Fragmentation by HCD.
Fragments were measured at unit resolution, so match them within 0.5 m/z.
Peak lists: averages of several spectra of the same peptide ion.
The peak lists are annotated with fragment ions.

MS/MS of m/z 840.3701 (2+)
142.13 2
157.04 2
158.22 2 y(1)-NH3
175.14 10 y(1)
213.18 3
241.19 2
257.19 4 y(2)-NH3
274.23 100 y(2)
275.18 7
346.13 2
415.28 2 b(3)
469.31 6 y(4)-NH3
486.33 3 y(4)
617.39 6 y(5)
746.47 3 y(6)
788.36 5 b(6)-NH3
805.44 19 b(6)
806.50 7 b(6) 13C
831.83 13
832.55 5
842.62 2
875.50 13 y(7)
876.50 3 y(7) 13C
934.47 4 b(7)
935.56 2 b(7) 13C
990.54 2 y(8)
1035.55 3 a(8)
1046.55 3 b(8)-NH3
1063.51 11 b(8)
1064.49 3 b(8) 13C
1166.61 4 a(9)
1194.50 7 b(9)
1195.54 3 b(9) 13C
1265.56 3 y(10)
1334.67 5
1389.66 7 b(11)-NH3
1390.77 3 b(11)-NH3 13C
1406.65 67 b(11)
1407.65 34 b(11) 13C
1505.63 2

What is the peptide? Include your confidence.
REEFQDEEMPDVR
ID confidence: 0.99

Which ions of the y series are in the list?
y1, y2, y4, y5, y6, y7, y8 and y10.

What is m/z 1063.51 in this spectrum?
m/z 1063.51 is labelled b(8), which refers to the first 8 residues (REEFQDEE), charge 1+.

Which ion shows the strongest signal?
The m/z 274.23 peak is y(2), meaning the last 2 residues (VR), charge 1+.